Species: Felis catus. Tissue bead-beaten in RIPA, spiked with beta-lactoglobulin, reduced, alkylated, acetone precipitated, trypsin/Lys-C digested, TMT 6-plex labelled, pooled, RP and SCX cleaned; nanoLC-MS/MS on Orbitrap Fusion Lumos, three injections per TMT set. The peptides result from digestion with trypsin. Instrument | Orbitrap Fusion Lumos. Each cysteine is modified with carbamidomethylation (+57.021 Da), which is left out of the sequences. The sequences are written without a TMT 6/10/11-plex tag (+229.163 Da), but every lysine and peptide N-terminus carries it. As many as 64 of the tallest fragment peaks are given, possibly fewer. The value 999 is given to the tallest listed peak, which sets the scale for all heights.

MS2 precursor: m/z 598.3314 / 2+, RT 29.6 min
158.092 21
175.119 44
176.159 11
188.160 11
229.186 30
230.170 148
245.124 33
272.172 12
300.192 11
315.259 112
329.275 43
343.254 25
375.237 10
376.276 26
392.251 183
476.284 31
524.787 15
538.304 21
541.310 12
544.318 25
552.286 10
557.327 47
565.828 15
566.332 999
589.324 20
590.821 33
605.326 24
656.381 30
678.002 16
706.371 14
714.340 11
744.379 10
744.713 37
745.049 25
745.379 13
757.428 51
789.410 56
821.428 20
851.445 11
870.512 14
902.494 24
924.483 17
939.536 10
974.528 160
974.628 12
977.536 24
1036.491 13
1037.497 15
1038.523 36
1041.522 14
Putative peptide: IM[Oxidation]TETLSR, probability 0.90
Modified residues: oxidation on M2
Monoisotopic mass: 1194.6481 Da
Mass error: +0.1 ppm
Bond coverage: 6 of 7
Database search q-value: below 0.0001
Protein's organism: Felis catus
Observed mass: 1194.648 Da
Ion assignments:
y1-NH3	158.092
y1	175.119
whole tag	230.170
y2-NH3	245.124
a1	315.259
b1	343.254
y3	375.237
y4	476.284
precursor-CH4SO++	566.332
precursor-H2O++	589.324
y5	605.326
b4-CH4SO	656.381
y6	706.371
b5-CH4SO	757.428
y7-CH4SO	789.410
b5	821.428
b6-CH4SO	870.512